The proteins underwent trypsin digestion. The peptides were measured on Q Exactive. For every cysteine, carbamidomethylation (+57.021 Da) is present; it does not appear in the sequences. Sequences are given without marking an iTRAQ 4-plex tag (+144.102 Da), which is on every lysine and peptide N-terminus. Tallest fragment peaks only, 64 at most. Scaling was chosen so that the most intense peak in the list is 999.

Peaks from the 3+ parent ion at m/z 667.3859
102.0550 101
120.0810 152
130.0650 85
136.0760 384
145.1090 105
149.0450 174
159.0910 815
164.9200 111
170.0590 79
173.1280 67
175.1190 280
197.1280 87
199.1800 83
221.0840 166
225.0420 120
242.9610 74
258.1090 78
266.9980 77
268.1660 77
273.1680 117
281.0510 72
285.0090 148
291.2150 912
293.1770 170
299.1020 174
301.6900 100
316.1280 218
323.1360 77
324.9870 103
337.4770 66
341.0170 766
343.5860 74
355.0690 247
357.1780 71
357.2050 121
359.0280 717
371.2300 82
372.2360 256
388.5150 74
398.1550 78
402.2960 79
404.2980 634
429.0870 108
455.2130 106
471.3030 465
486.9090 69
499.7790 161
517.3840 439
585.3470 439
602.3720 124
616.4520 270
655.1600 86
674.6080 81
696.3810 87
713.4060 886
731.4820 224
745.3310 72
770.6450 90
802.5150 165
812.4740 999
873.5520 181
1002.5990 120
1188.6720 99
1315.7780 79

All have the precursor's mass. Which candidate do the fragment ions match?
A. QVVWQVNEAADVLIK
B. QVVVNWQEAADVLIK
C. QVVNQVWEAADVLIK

Answer: C
Matched b and y ions per candidate: 11 for A, 11 for B and 15 for C.

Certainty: very high, 99%
Matched peaks: 102.06: Imm-E, 145.11: whole tag, 159.09: Imm-W, 258.11: int(AAD), 273.17: b1, 291.22: y1, 316.13: int(WE), 357.18: int(AADV), 372.24: b2, 404.30: y2, 471.30: b3, 517.38: y3, 585.35: b4, 616.45: y4, 696.38: b5-NH3, 713.41: b5, 731.48: y5, 802.52: y6, 812.47: b6, 873.55: y7, 1002.60: y8, 1188.67: y9